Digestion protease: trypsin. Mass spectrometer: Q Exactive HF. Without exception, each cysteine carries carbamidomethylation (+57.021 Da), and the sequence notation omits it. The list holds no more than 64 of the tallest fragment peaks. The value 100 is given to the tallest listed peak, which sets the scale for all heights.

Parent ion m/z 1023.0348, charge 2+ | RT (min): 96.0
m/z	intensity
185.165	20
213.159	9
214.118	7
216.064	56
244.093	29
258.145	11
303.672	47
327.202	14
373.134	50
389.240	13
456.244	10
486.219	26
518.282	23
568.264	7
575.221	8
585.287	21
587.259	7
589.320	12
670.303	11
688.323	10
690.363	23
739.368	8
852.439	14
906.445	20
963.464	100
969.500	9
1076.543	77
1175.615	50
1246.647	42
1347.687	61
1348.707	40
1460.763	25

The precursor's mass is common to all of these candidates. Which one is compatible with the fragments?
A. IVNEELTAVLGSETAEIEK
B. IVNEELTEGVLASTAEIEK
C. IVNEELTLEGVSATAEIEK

A. b and y ions matched to peaks: 15 for A, 11 for B and 11 for C.

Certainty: 0.99
Fragment assignments: a2 185.165 | b2 213.159 | internal VN 214.118 | internal NE 244.093 | y2-H2O 258.145 | b3 327.202 | internal NEE 373.134 | y3 389.240 | b4 456.244 | internal NEEL 486.219 | y4 518.282 | b5-NH3 568.264 | b5 585.287 | y5 589.320 | y6 690.363 | b8-H2O 852.439 | y8 906.445 | y9 963.464 | y10 1076.543 | y11 1175.615 | y12 1246.647 | y13 1347.687 | y14 1460.763